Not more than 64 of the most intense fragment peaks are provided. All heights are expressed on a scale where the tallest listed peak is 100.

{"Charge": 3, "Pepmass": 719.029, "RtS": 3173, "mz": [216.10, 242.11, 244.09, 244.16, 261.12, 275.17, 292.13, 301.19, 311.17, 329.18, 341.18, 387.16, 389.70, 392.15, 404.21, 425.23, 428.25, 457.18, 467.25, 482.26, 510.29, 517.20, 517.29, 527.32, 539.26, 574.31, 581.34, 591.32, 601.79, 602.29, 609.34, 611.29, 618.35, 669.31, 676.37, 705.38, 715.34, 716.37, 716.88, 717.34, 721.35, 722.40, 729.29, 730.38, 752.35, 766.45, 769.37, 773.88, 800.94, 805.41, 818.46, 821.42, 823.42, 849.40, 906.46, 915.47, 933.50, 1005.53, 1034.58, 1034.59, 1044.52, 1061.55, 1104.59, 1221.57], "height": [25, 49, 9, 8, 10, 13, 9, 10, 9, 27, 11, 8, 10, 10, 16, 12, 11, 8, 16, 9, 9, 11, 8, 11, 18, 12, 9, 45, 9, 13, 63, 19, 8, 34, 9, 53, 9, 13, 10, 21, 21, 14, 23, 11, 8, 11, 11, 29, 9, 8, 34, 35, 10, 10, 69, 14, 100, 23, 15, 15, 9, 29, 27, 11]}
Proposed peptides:
#1 LGHTSIPDLC(cam)QDLSTLEGAK, 99%
Mods: carbamidomethylation on C10
Chemical formula: C91H151N25O33S
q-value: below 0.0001
Neutral mass: 2154.065 Da
Order taken from the database: L1-I6, P7-D8, G18-K20
Ions assigned: y9 (933.50) | b6 (609.34) | y7 (705.38) | b6-H2O (591.32) | b8 (821.42) | b12^2+ (669.31) | y8 (818.46) | y14^2+ (773.88) | y10 (1061.55) | QD-CO internal (216.10) | PDLC(cam)QD internal (729.29) | b13-NH3^2+ (717.34) | y11^2+ (611.29) | y9^2+ (467.25) | y4 (404.21) | y9-H2O (915.47) | y3 (275.17) | y11-H2O^2+ (602.29) | y11 (1221.57) | b14^2+ (769.37) | a6 (581.34) | y10-NH3 (1044.52) | QD internal (244.09) | y6 (618.35) | y5 (517.29)

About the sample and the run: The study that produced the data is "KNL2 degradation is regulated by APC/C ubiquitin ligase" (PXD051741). Organism of origin: Arabidopsis thaliana. Experimental condition: extract: IgG bead affinity purification, in-gel tryptic digest. The protein sample was treated with trypsin for digestion. Source instrument: maXis.